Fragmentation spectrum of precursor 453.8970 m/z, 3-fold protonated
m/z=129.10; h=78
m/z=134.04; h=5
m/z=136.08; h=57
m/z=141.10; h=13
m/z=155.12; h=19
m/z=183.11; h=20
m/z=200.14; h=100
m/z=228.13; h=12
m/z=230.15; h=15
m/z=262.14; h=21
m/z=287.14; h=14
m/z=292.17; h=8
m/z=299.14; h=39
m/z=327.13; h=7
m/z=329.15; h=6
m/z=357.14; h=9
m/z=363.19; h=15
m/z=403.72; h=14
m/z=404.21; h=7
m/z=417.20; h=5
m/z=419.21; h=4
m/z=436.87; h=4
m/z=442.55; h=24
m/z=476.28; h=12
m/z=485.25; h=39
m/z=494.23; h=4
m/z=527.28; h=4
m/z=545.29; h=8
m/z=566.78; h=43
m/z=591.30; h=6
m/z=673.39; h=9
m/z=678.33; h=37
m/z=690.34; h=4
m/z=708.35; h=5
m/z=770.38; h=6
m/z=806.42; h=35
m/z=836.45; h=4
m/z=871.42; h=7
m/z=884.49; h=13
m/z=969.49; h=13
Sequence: NIYYKSDLTKD (almost certain)
Chemical formula: C61H94N14O21
Calculated mass: 1358.6718 Da
Mass error: -1.9 ppm
Share of listed intensity explained: 65%
Bond coverage: 9 of 10
Residues the ladder does not order: N1-I2
Peak identities:
mz,ion
134.04,y1
136.08,imm. Y
200.14,a2
228.13,b2
230.15,internal TK
262.14,y2
292.17,internal YK
299.14,internal YY-CO
327.13,internal YY
363.19,y3
403.72,y7^2+
417.20,internal SDLT
476.28,y4
485.25,y8^2+
494.23,internal YKSD
566.78,y9^2+
591.30,y5
678.33,y6
806.42,y7
969.49,y8

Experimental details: The sample was obtained from Homo sapiens. Ion dissociation was performed by HCD.